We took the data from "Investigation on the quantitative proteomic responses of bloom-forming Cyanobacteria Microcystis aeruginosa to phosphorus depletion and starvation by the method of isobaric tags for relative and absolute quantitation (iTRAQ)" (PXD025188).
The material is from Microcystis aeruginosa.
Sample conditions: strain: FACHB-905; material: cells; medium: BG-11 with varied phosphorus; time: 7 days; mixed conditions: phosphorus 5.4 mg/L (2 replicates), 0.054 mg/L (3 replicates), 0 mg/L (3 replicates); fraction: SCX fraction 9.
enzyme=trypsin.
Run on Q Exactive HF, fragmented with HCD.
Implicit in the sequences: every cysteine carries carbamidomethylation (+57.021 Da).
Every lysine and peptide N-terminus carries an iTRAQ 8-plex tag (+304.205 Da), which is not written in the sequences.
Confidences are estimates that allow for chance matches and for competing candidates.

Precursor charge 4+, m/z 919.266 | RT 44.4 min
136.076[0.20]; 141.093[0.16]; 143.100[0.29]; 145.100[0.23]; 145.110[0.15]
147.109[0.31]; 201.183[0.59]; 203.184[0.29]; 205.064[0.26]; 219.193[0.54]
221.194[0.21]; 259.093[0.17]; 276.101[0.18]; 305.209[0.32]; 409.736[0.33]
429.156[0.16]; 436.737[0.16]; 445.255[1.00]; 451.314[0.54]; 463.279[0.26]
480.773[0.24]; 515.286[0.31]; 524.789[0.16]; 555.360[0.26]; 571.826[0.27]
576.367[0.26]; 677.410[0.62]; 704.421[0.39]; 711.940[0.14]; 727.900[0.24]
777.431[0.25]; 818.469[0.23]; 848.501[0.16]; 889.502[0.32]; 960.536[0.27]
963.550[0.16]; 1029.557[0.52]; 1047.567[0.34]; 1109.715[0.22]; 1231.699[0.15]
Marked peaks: 451.314 y1, 677.410 y3, 1109.715 y4, 555.360 y4++, 711.940 y7++, 848.501 y9++, 963.550 y11++, 463.279 b2, 576.367 b3, 704.421 b4, 818.469 b5, 889.502 b6, 960.536 b7, 1047.567 b8, 1231.699 b10, 1029.557 b8-H2O, 205.064 internal GM[+15.9949], 276.101 internal AGM[+15.9949], 305.209 cleaved tag
What it could be:
#1 SALQNAASIAGM[+15.9949]VLTTECIVVDKPEK (confident)
Calculated monoisotopic mass: 3673.0198 Da
Explained intensity: 47%
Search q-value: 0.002
Source protein: Chaperonin GroEL (groEL1, B0JUI2)
Position in protein: 502-527
Measured neutral mass: 3673.035 Da
Residues the ladder does not order: S1-A2, I9-A10, G11-T15, T16-E17, C18-I19, V20-D22, P24-E25